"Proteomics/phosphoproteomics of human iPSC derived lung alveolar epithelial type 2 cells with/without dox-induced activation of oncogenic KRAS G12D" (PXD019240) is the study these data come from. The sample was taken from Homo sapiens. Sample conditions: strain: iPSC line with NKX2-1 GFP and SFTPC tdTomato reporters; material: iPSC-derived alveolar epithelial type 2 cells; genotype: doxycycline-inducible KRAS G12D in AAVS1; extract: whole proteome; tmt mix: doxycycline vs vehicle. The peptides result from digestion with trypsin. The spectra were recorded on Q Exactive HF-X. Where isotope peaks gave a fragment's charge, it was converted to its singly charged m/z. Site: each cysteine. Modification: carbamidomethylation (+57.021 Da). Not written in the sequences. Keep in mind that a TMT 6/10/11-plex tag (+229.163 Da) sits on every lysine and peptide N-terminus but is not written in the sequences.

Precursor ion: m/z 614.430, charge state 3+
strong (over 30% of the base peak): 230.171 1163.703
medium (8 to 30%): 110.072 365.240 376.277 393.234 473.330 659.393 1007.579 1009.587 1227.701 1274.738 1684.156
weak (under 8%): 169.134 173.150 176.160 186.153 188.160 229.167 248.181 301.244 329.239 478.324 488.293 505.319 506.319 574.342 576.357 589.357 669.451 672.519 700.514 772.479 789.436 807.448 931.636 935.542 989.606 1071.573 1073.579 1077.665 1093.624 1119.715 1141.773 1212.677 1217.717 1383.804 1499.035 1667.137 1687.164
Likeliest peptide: IKPLPTKK
Est. probability: 0.90
Modified residues: only the fixed ones | Calculated monoisotopic mass: 1840.2685 Da | Bonds covered: 4 of 7 | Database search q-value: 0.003 | Observed mass: 1840.268 Da | Residues the ladder does not order: P3-L4, P5-K7
Ion assignments:
whole tag 230.171
y1 376.277
a2 672.519
b2 700.514
y4 931.636
y6 1141.773
y7 1499.035